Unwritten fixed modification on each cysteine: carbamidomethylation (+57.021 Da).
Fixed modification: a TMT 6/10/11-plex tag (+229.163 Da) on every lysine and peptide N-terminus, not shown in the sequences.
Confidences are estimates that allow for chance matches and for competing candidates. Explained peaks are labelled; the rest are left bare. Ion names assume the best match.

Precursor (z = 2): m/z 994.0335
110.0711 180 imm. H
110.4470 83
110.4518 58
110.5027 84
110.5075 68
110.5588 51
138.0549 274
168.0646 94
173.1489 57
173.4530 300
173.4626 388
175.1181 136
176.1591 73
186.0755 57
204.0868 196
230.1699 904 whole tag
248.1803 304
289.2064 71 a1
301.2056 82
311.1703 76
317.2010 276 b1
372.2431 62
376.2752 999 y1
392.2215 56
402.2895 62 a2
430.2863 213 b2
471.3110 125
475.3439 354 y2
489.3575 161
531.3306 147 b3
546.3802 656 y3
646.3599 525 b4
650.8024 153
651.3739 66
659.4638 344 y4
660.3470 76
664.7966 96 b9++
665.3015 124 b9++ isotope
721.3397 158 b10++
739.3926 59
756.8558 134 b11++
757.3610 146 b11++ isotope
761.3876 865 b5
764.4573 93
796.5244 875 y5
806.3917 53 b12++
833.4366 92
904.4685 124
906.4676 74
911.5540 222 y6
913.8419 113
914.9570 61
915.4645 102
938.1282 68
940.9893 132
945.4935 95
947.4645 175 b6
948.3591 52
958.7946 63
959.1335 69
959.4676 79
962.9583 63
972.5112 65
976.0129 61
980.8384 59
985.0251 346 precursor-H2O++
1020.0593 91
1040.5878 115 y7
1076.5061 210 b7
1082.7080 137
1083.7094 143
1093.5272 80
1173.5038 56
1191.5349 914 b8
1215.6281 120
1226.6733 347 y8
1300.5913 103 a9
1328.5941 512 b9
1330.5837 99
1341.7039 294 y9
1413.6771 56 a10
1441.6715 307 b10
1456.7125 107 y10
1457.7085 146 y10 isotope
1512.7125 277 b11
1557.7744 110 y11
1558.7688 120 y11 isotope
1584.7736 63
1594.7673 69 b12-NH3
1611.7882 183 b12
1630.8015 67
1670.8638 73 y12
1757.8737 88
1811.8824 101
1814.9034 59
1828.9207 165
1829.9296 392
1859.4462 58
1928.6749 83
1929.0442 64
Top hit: SLTN[Deamidated]DWEDHLAVK
Est. probability: 99%
Modifications: deamidation on N4
Chemical formula: C83[13C]8H141N19[15N]2O28
Calculated monoisotopic mass: 1986.0464 Da
Precursor error: +3.0 ppm
Explained intensity: 65%
Bonds covered: 12 of 12
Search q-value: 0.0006
Neutral mass: 1986.052 Da
Order not shown by the fragments: none

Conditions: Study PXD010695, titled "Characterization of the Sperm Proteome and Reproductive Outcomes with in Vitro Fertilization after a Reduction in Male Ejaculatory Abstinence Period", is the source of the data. Sampled organism(s): Homo sapiens. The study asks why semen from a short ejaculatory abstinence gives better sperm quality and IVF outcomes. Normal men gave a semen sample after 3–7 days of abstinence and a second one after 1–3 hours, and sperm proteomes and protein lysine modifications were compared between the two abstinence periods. Sample details: material: sperm from semen; clinical group: normal. Proteolytic enzyme: trypsin. How were the spectra acquired? On Orbitrap Fusion, using HCD.